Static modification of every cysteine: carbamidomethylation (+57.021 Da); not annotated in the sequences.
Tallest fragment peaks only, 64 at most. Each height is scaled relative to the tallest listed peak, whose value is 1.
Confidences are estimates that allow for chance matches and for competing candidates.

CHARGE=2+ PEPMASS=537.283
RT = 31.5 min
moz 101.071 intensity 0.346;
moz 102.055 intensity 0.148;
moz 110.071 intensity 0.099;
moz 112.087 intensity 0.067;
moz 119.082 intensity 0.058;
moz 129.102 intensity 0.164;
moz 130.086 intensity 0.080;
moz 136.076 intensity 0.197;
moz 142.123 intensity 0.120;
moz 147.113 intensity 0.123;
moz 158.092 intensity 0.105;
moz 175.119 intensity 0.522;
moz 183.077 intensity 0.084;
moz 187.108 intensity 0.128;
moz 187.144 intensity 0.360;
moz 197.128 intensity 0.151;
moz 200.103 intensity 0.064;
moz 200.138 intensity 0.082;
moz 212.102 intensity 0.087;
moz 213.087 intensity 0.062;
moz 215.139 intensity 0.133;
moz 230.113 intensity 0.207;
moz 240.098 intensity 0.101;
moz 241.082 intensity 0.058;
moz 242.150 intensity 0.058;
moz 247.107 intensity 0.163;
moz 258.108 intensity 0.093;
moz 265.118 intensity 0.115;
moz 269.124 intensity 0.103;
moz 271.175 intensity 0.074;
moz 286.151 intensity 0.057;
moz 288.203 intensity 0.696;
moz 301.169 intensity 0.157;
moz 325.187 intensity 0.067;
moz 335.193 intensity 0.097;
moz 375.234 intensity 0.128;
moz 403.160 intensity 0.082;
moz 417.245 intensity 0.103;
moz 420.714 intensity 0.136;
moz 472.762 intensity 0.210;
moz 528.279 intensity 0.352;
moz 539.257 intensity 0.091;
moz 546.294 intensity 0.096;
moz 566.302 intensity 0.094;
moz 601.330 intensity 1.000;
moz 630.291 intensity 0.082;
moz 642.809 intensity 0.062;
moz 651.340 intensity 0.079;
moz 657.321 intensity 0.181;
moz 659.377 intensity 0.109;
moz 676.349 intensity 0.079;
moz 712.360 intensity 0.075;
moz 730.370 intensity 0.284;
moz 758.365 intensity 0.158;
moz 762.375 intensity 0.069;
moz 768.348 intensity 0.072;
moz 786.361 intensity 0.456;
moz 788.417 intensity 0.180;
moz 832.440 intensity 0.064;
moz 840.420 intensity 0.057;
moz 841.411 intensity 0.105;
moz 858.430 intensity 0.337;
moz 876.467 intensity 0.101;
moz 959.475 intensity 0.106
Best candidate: ERELEEIR
How sure: uncertain, 55%
Alternative assignments: EREIEELR (outside chance, 30%); ERELEELR (outside chance, 5%)
I/L variants: identical fragment masses.
Measured neutral mass: 1072.551 Da
Assigned peaks under the best match:
mz,ion
102.055,a1
112.087,immonium R-17
158.092,y1-17
175.119,y1
269.124,b2-17
271.175,y2-17
286.151,b2
288.203,y2
417.245,y3
472.762,y7(2+)
528.279,b4
546.294,y4
657.321,b5
659.377,y5
758.365,a6
768.348,b6-18
786.361,b6
788.417,y6

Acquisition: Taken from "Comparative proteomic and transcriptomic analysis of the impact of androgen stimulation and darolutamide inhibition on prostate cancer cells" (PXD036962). Sample species: Homo sapiens. Sample details: strain: VCaP; material: prostate cancer cell line. The sample was digested using trypsin. Fragmentation: HCD; instrument: Q Exactive Plus.